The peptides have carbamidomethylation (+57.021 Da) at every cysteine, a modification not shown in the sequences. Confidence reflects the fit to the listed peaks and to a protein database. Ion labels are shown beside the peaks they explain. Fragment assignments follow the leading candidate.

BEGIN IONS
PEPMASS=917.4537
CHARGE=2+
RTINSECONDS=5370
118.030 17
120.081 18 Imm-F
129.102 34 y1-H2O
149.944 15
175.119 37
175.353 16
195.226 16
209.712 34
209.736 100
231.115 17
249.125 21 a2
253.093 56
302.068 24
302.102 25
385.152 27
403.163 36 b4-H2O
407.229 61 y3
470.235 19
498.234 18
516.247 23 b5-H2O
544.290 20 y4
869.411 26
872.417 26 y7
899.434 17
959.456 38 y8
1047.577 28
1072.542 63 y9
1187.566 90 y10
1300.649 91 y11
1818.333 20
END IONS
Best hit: EFGSLLDLSDVNHPYK
How sure: 0.90
Could also be: none in contention
PTMs: none | Elemental formula: C83H124N20O27 | Calculated monoisotopic mass: 1832.8945 Da | Explained intensity: 51% | Protein: Bifunctional TH2 protein, mitochondrial (TH2, F4KFT7) | Residues: 223-238 | Organism: Arabidopsis thaliana | Precursor neutral mass: 1832.893 Da | Order taken from the database: E1-L5, D10-N12, P14-K16

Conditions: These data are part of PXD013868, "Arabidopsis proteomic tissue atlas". Species sampled: Arabidopsis thaliana. Sample conditions: strain: Columbia-0; genotype: wild type. enzyme=trypsin. Run on Q Exactive HF, fragmented with HCD.